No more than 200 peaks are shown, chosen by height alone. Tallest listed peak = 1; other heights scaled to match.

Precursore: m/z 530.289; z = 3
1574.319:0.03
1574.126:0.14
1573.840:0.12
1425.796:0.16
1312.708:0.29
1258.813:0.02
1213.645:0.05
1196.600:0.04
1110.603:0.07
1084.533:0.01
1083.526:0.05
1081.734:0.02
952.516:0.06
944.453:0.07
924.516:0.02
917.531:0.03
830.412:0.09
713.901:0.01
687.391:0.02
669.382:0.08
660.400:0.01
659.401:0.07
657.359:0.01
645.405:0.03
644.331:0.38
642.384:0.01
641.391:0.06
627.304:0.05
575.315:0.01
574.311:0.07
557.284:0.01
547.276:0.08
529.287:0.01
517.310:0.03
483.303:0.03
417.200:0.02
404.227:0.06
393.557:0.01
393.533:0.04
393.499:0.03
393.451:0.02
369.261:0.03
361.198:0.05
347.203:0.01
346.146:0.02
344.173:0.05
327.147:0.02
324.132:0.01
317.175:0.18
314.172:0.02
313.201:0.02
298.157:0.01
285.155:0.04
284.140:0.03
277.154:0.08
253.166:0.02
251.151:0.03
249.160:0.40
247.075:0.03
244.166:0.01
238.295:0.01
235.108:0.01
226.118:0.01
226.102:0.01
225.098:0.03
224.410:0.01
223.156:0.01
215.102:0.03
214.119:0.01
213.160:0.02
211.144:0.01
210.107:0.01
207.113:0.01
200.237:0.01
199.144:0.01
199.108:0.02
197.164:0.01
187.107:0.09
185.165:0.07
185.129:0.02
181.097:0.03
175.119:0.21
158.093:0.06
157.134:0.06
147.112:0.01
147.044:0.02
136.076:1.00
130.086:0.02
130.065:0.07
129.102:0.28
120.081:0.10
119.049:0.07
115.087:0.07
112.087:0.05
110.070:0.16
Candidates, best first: {"YLVLRNWPWWR": "very high"}
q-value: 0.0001; Measured neutral mass: 1587.845 Da; Order taken from the database: L4-R5
Fragment matches: immonium R-NH3 (112.09), immonium Y (136.08), y1-NH3 (158.09), y1 (175.12), internal LV-CO (185.17), internal LV (213.16), a2 (249.16), b2 (277.15), internal WP (284.14), y2-NH3 (344.17), y2 (361.20), internal VLR (369.26), internal VLRN (483.30), y3 (547.28), y4-NH3 (627.30), y4 (644.33), b5 (645.41), y5 (830.41), y6 (944.45), y7-NH3 (1083.53), y7-NH3+i (1084.53), y8-NH3 (1196.60), y8 (1213.65), y9 (1312.71), y10 (1425.80)

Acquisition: Sampled organism(s): Schistosoma mansoni. Conditions of this sample: material: esophageal fragment; time: adult, 45 days after mouse infection. The enzyme used for digestion was trypsin.